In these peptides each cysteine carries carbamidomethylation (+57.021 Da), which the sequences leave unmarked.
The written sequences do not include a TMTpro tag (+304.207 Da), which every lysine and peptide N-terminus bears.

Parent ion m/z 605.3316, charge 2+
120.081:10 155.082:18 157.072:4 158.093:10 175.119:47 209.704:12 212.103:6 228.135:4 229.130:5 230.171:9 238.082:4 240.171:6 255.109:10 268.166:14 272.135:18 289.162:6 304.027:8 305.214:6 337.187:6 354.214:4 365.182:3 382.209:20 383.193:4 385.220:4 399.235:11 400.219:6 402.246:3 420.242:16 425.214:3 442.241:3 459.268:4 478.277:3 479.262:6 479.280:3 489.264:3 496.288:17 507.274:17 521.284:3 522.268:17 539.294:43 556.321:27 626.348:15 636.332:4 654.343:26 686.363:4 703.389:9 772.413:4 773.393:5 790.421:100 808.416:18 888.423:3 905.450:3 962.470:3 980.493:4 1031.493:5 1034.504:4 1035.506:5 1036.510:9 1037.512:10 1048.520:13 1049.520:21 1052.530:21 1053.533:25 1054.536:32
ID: DSFPGLNR, 0.99
Modified residues: only the fixed ones
Elemental formula: C47[13C]7H85N13[15N]2O16
Calculated mass: 1208.6474 Da
Error: +1.0 ppm
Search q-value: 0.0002
Organism: Rattus norvegicus
Marked peaks: 175.119 [y1+]; 289.162 [y2+]; 402.246 [y3+]; 459.268 [y4+]; 556.321 [y5+]; 703.389 [y6+]; 790.421 [y7+]; 420.242 [b1+]; 507.274 [b2+]; 654.343 [b3+]; 808.416 [b5+]; 158.093 [y1-NH3+]; 272.135 [y2-NH3+]; 385.220 [y3-NH3+]; 442.241 [y4-NH3+]; 539.294 [y5-NH3+]; 686.363 [y6-NH3+]; 772.413 [y7-H2O+]; 773.393 [y7-NH3+]; 489.264 [b2-H2O+]; 636.332 [b3-H2O+]; 479.280 [a2+]; 626.348 [a3+]; 155.082 [int. PG]; 228.135 [int. LN]; 268.166 [int. PGL]; 382.209 [int. PGLN]; 120.081 [imm. F]; 305.214 [tag ion]

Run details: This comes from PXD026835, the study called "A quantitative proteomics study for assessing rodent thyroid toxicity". In terms of species, the sample is from Rattus norvegicus. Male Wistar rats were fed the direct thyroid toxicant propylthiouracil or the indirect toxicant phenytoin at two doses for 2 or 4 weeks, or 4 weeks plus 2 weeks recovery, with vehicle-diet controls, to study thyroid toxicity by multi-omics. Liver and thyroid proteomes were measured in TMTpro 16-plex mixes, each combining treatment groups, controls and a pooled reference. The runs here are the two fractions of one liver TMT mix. Conditions of this sample: strain: Wistar (RjHan:WI), male; material: liver; fraction: 1. Digestion protease: trypsin. Instrument = Q Exactive HF; fragmentation = HCD.